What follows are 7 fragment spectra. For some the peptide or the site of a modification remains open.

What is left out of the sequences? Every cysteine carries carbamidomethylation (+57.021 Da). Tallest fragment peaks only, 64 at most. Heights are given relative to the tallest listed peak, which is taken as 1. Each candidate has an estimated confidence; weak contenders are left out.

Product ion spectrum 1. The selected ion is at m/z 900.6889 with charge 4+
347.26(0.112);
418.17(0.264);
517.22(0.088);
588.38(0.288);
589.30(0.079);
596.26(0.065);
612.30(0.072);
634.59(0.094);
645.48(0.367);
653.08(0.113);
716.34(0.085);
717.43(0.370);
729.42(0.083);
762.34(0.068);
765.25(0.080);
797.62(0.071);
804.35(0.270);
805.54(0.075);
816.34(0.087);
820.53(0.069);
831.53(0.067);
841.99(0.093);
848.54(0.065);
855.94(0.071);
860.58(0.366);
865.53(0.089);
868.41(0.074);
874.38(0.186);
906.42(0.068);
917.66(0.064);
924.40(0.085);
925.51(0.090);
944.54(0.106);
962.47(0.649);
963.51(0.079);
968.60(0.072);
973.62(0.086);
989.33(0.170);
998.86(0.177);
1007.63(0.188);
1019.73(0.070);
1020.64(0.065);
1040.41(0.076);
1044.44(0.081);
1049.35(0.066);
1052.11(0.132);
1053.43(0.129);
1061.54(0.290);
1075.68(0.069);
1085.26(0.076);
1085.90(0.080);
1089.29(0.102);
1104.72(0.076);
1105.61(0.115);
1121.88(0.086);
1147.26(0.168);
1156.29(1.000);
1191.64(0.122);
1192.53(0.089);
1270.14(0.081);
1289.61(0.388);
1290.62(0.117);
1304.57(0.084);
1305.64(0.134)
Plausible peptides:
#1 GASCSGEEEGARLPEGKPVQVATPMVASSEAVAAEK (90%)
Elemental formula: C149H247N43O56S2 | Share of listed intensity explained: 61% | Source protein: Rab11 family-interacting protein 5 (Rab11fip5, Q8R361) | Organism: Mus musculus | Order taken from the database: G1-C4, S5-A11, P14-A22, P24-M25, A27-S28, A34-K36
Fragment annotation: 1156.29 is b23++, 962.47 is y10, 1289.61 is y13, 717.43 is y7, 645.48 is y13++, 1061.54 is y11, 588.38 is y6, 804.35 is y8, 418.17 is y4, 874.38 is y9-NH3 or b26-H2O+++, 1147.26 is b23-H2O++, 1191.64 is b12, 1290.62 is y13 isotope, 1105.61 is b22++, 653.08 is b13++, 347.26 is y3, 944.54 is y10-H2O, 517.22 is y5, 1304.57 is b13, 1044.44 is y11-NH3, 1270.14 is b25++, 963.51 is y10 isotope, 589.30 is y6 isotope, 805.54 is y8 isotope, 855.94 is y25+++, 1075.68 is y32+++, 596.26 is b12++

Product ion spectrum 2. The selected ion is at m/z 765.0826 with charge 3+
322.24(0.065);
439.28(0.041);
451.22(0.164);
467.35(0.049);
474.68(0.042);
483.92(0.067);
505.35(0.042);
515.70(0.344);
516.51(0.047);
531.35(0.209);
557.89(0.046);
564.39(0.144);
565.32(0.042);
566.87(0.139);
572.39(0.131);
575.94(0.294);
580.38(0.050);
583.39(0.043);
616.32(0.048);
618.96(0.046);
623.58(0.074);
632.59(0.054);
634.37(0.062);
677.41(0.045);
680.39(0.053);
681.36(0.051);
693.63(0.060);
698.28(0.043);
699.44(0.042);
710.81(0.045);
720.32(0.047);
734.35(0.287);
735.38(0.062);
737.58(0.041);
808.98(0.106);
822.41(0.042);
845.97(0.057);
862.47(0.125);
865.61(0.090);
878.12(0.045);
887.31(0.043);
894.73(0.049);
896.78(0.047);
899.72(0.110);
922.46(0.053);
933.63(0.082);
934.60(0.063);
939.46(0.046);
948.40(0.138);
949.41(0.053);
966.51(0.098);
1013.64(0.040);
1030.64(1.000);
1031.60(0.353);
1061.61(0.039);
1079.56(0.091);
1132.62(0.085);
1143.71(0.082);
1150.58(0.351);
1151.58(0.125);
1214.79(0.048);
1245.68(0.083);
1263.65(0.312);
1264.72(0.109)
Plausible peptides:
#1 AMLAQKHQNGALSVEALAAELK (90%)
Elemental formula: C99H169N29O31S | Share of listed intensity explained: 60% | Source protein: Epiplakin 1 (Eppk1, A0A8I6AHY5) | Organism: Rattus norvegicus | Order taken from the database: A1-K6, H7-Q8, N9-G10, V14-L17, A18-K22
Fragment annotation: 1030.64 is y10, 1031.60 is y10 isotope, 1150.58 is b11, 515.70 is y10++, 1263.65 is b12, 575.94 is b11++, 531.35 is y5, 451.22 is b13+++, 566.87 is b11-H2O++, 572.39 is y11++, 1151.58 is b11 isotope, 1264.72 is b12 isotope, 1079.56 is b10, 1132.62 is b11-H2O, 1245.68 is b12-H2O, 1143.71 is y11, 322.24 is b6++, 693.63 is y14++, 632.59 is b12++, 1214.79 is y12, 1013.64 is y10-NH3, 1061.61 is b10-H2O

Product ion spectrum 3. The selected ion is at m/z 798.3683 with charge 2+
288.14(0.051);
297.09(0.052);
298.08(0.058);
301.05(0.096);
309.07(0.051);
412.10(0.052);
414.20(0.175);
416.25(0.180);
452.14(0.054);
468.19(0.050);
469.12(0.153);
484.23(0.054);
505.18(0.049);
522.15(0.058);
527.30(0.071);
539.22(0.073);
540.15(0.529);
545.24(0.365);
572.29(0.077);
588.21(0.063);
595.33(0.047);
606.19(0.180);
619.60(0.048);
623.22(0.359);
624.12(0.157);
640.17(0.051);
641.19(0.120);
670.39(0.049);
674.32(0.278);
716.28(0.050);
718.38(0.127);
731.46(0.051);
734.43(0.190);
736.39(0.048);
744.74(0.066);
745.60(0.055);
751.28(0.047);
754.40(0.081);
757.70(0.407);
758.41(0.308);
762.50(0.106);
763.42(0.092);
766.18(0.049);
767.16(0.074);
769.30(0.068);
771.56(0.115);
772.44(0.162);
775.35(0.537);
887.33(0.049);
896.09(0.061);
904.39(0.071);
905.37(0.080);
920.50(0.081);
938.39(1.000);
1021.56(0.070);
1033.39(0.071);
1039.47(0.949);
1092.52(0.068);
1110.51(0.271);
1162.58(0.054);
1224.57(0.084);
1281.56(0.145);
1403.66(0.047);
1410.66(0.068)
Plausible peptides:
#1 QGEGNATYTEEQLR (99%)
Elemental formula: C65H102N20O27 | Share of listed intensity explained: 62% | Source protein: DnaJ homolog subfamily C member 18 (Dnajc18, Q9CZJ9) | Organism: Mus musculus | Order taken from the database: L13-R14
Fragment annotation: 938.39 is y7, 1039.47 is y8, 775.35 is y6, 540.15 is b6-NH3, 545.24 is y4, 674.32 is y5, 1110.51 is y9, 734.43 is y13++, 416.25 is y3, 469.12 is b5-NH3, 1281.56 is y11, 641.19 is b7-NH3, 1224.57 is y10, 920.50 is y7-H2O, 905.37 is b9-NH3, 539.22 is b6-H2O, 1033.39 is b10-H2O, 904.39 is b9-H2O, 527.30 is y4-H2O, 1021.56 is y8-H2O, 1092.52 is y9-H2O, 1410.66 is y12, 298.08 is b3-NH3, 1162.58 is b11-H2O, 297.09 is b3-H2O, 288.14 is y2, 640.17 is b7-H2O, 468.19 is b5-H2O, 1403.66 is b13-H2O

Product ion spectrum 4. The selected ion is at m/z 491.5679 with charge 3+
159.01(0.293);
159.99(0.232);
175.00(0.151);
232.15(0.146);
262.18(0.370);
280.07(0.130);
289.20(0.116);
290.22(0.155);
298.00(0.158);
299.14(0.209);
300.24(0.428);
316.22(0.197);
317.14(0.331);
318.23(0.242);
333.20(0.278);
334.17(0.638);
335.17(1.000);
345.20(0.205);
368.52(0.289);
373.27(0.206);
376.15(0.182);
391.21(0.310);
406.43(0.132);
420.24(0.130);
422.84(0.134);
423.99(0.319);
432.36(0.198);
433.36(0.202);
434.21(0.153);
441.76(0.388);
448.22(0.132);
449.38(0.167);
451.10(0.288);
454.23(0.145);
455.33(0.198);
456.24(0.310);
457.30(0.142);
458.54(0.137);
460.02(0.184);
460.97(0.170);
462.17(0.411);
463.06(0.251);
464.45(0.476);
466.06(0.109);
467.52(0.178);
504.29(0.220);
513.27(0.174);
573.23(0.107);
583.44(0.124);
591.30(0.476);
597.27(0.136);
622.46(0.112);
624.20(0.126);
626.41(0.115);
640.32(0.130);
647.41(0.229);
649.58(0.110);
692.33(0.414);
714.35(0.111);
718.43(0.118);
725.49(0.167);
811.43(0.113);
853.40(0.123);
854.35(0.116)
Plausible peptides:
#1 QQHHSYTSLESR (99%)
Elemental formula: C61H93N21O22 | Share of listed intensity explained: 19% | Source protein: Protein lin-7 homolog B (Lin7b, O88951) | Organism: Mus musculus | Order taken from the database: Q1-Y6
Fragment annotation: 591.30 is y5, 692.33 is y6, 441.76 is b7++, 262.18 is y2, 391.21 is y3, 504.29 is y4, 376.15 is b3-H2O, 513.27 is b4-H2O, 175.00 is y1

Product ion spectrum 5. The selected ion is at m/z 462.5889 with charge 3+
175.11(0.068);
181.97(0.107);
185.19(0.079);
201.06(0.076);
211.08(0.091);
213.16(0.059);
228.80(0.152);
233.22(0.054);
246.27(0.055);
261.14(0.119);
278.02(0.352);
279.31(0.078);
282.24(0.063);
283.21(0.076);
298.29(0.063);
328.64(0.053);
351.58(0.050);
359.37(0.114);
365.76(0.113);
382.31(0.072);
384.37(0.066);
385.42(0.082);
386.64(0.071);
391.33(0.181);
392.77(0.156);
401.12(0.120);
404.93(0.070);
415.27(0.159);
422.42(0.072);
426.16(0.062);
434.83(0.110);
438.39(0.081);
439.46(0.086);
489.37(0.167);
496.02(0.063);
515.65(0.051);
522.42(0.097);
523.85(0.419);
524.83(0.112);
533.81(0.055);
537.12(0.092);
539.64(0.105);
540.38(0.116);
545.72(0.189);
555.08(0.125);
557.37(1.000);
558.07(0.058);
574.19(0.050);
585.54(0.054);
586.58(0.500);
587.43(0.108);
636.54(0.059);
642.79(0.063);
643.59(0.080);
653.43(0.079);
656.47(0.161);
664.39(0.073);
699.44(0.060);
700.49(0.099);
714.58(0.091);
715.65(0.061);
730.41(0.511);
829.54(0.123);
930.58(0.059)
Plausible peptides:
#1 YNLPNQVTPLAR (99%)
Elemental formula: C62H100N18O18 | Share of listed intensity explained: 48% | Order taken from the database: Y1-N2, P4-N5
Fragment annotation: 557.37 is y5, 730.41 is b6, 278.02 is b2, 391.33 is b3, 489.37 is y9-H2O++, 656.47 is y6, 415.27 is b7++, 392.77 is y7++, 228.80 is y4++, 555.08 is y10++, 829.54 is b7, 261.14 is b2-NH3, 540.38 is y5-NH3, 359.37 is y3, 365.76 is b6++, 438.39 is y4-H2O, 279.31 is y5++, 175.11 is y1, 930.58 is b8, 246.27 is y2

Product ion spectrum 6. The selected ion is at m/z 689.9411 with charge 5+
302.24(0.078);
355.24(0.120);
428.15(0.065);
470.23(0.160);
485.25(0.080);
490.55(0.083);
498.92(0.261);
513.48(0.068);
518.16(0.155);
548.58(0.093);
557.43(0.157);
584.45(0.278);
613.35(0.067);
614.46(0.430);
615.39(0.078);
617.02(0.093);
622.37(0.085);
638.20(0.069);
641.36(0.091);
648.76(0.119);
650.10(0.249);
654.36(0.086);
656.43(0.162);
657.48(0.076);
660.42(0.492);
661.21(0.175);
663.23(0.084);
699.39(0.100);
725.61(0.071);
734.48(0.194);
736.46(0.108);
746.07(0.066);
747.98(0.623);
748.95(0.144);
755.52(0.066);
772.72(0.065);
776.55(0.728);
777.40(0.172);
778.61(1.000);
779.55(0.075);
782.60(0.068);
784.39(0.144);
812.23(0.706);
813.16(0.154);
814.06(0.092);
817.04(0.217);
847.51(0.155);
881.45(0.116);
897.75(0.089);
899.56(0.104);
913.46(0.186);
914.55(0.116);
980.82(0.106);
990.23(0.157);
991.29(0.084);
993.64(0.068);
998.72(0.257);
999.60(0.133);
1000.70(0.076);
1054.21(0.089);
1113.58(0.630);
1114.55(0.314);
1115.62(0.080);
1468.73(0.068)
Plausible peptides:
#1 SLEKGPSLSVDPEGAPSTAAGPGLPHGEGSTACRR (90%)
Elemental formula: C143H233N45O52S | Share of listed intensity explained: 62% | Source protein: Voltage-dependent N-type calcium channel subunit alpha-1B (Cacna1b, O55017) | Organism: Mus musculus | Order taken from the database: S1-S7, L8-S9, G14-A15, P16-S17, P22-L24, P25-H26, G27-S30, T31-R35
Fragment annotation: 778.61 is y24+++, 776.55 is y15++, 812.23 is b8 or y16++, 1113.58 is b11, 747.98 is y14++, 660.42 is y20+++, 614.46 is y11++, 1114.55 is b11 isotope, 998.72 is b10, 817.04 is y25+++, 734.48 is b15++, 990.23 is y20++, 557.43 is b11++, 847.51 is y17++, 784.39 is a8, 999.60 is b10 isotope, 881.45 is b9-H2O, 899.56 is b9, 699.39 is b7, 1054.21 is y22++, 897.75 is y18++, 663.23 is y5, 302.24 is a3, 993.64 is y9, 746.07 is y23+++

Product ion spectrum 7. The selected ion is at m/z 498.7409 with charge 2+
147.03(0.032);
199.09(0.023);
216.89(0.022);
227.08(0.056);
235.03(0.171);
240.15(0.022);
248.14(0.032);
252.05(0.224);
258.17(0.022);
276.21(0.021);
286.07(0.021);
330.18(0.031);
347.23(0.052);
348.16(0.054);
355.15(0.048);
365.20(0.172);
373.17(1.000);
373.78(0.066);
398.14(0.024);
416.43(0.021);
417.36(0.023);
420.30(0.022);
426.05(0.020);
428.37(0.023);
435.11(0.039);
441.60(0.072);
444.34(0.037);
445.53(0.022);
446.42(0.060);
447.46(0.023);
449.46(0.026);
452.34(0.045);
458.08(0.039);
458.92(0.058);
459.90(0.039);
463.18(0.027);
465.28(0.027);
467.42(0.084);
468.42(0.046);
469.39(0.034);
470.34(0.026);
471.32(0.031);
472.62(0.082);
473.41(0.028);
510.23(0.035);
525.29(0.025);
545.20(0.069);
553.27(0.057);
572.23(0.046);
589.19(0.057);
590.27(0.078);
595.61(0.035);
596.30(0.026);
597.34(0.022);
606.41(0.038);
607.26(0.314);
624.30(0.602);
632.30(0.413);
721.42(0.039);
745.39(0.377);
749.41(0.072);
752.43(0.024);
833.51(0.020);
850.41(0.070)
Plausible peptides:
#1 NHISGDPEK (50%)
#2 NHLSGDPEK (50%)
Fragment annotation (best match): 373.17 is y3, 624.30 is b6, 632.30 is y6, 745.39 is y7, 607.26 is b6-NH3, 252.05 is b2, 365.20 is b3, 235.03 is b2-NH3, 850.41 is b8, 545.20 is y5, 348.16 is b3-NH3, 347.23 is b3-H2O, 452.34 is b4, 721.42 is b7, 147.03 is y1, 596.30 is a6, 258.17 is y2-H2O, 276.21 is y2

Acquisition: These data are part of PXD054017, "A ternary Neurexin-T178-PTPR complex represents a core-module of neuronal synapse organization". Species listed for the study: Mus musculus and Rattus norvegicus. Sample conditions: material: brain membrane fraction; treatment: affinity purification with anti-NRX1A; method: Orbitrap Elite, CID top10. The protease used was trypsin. Low-resolution MS/MS; allow 0.5 m/z on fragment masses.